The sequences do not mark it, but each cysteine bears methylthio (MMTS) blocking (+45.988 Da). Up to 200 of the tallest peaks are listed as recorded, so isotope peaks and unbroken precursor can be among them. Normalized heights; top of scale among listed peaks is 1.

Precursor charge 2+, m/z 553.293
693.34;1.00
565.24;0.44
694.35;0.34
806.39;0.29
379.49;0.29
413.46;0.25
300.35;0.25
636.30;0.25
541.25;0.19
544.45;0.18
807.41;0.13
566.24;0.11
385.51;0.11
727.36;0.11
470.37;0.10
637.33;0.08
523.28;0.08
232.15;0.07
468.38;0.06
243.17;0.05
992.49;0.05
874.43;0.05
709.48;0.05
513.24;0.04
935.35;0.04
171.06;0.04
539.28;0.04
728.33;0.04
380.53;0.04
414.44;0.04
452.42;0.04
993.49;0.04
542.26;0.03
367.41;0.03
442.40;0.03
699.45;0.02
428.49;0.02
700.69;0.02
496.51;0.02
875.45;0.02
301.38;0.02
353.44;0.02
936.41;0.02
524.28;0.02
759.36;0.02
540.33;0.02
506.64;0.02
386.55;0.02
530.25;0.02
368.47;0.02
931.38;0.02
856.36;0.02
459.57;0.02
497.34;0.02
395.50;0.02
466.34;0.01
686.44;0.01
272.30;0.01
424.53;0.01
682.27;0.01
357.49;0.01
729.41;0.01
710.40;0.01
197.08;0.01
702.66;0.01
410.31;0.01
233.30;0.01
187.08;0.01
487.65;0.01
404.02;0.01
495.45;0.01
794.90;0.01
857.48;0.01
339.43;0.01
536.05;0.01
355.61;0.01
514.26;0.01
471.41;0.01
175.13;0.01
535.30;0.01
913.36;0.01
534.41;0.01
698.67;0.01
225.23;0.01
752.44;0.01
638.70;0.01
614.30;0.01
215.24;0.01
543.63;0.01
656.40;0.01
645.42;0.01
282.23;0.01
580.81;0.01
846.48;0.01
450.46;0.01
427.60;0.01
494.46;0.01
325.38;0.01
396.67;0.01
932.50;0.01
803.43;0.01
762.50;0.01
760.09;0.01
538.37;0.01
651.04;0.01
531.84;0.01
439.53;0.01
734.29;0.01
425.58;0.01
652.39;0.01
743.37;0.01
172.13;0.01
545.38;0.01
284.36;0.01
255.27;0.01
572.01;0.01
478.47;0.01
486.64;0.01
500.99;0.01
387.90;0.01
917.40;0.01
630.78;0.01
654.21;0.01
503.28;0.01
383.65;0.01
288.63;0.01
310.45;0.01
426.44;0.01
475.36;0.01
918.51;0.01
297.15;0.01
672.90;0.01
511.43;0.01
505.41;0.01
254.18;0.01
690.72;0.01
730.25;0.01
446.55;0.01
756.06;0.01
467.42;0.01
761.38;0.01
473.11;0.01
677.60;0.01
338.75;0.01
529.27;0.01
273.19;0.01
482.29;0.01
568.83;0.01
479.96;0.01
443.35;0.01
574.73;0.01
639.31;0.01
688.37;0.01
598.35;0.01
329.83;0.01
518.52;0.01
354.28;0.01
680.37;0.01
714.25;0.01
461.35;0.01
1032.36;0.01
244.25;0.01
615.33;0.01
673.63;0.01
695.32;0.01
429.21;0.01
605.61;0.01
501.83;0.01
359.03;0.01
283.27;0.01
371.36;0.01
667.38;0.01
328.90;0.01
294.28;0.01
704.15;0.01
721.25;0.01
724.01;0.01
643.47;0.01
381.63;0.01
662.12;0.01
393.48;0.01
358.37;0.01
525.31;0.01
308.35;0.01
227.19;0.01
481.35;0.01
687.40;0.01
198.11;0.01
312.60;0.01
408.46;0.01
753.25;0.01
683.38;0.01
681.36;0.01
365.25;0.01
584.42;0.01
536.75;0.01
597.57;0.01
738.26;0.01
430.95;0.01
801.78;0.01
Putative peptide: LGELGAWFGR [firm, 99%]
PTMs: none; Share of listed intensity explained: 64%; Cleavages seen: 8 of 9; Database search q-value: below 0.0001; Order not fixed by the main ion series: G9-R10
Ions assigned: b2 (171.06), y2 (232.15), y8^2 (468.38), b5 (470.37), b5+i (471.41), a6 (513.24), b6-18 (523.28), b6-18+i (524.28), b6 (541.25), b6+i (542.26), precursor-18^2 (544.45), y4 (565.24), y4+i (566.24), y5 (636.30), y5+i (637.33), y6 (693.34), y6+i (694.35), a7 (699.45), b7-18 (709.48), b7-18+i (710.40), b7 (727.36), b7+i (728.33), y7 (806.39), y7+i (807.41), b8 (874.43), b8+i (875.45), y8 (935.35), y8+i (936.41), y9 (992.49), y9+i (993.49)

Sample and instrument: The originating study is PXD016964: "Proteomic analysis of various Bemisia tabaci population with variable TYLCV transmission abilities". The sample was prepared from Bemisia tabaci. Sample details: material: whole adult insects; medium: cotton seedlings. Proteins were proteolysed with trypsin. Recorded on LTQ Orbitrap Velos. Low-resolution MS/MS; allow 0.5 m/z on fragment masses.